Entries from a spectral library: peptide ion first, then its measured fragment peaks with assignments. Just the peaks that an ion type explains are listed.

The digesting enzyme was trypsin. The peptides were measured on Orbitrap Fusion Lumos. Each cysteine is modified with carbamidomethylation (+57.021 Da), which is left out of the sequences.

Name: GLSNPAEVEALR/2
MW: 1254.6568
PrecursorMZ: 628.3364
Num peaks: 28
141.102 2 PA-CO internal
143.118 18 a2
169.097 3 PA internal
171.113 10 b2
174.087 2 SN-CO internal
175.119 4 y1
184.072 1 SN-H2O internal
202.082 5 SN internal
240.134 4 b3-H2O
258.144 3 b3
288.202 1 y2
298.139 4 PAE internal
354.176 2 b4-H2O
359.239 5 y3
397.208 2 PAEV internal
433.740 1 y8-H2O^2+
452.214 1 b5-NH3
488.283 9 y4
523.248 1 b6-NH3
587.350 14 y5
597.283 1 PAEVEA internal
698.379 3 y6-H2O
716.393 16 y6
787.429 16 y7
867.459 2 y8-NH3
884.482 100 y8
998.525 7 y9
1085.555 10 y10
Posterior probability: 99%

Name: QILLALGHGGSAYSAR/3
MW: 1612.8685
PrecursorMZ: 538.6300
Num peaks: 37
101.070 3 a1
110.071 25 Imm-H
136.075 3 Imm-Y
157.133 6 LA-CO internal
167.092 5 GH-CO internal
175.118 6 y1
185.128 3 LA internal
195.088 10 GH internal
199.180 11 IL-CO internal
214.154 28 a2
224.139 11 b2-H2O
227.175 9 IL internal
242.150 9 b2
298.212 8 LLA internal
308.170 5 LGH internal
337.223 7 b3-H2O
338.206 14 b3-NH3
355.232 4 b3
379.209 3 ALGH internal
450.305 5 b4-H2O
496.254 8 y4
521.342 11 b5-H2O
529.258 4 y11-H2O^2+
564.783 5 y12-H2O^2+
567.291 5 y5
621.324 3 y13-H2O^2+
654.316 6 y6
691.448 12 b7-H2O
711.340 25 y7
768.362 100 y8
905.420 75 y9
962.441 76 y10
1075.521 43 y11
1146.562 67 y12
1259.645 53 y13
1354.717 6 y14-H2O
1372.727 49 y14
Posterior probability: 99%

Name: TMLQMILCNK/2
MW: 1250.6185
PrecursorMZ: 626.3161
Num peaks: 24
101.071 10 Imm-Q
104.053 13 Imm-M
129.102 60 y1-H2O
130.086 14 y1-NH3
147.113 25 y1
205.100 100 a2
217.136 14 ML-CO internal
233.095 74 b2
242.150 29 LQ internal
244.126 7 y2-NH3
245.131 11 ML internal
261.155 25 y2
328.169 10 b3-H2O
346.179 16 b3
373.191 29 MLQ internal
404.160 18 y3-NH3
421.186 58 y3
486.273 11 LQMI internal
534.270 64 y4
647.356 36 y5
778.393 76 y6
889.428 42 y7-NH3
906.452 31 y7
1019.537 51 y8
Posterior probability: 99%

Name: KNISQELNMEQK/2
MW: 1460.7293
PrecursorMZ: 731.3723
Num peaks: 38
101.071 8 Imm-Q
101.107 9 a1
104.052 7 Imm-M
129.102 100 y1-H2O
130.086 11 y1-NH3
147.112 28 y1
200.139 11 NI-CO internal
226.119 20 b2-NH3
228.134 13 NI internal
243.143 16 b2
246.090 7 NM internal
257.161 22 y2-H2O
258.144 33 y2-NH3
275.171 22 y2
338.218 11 b3-H2O
339.200 9 b3-NH3
345.140 8 SQE internal
356.228 20 b3
386.206 13 y3-H2O
404.213 11 y3
458.221 7 ISQE internal
535.255 14 y4
632.271 8 y5-NH3
649.294 25 y5
700.355 9 b6
762.380 26 y6
813.450 13 b7
891.428 22 y7
927.482 22 b8
1002.455 10 y8-NH3
1019.476 14 y8
1058.535 8 b9
1089.488 8 y9-NH3
1106.511 74 y9
1187.563 15 b10
1219.604 19 y10
1316.616 10 y11-NH3
1333.635 33 y11
Posterior probability: 99%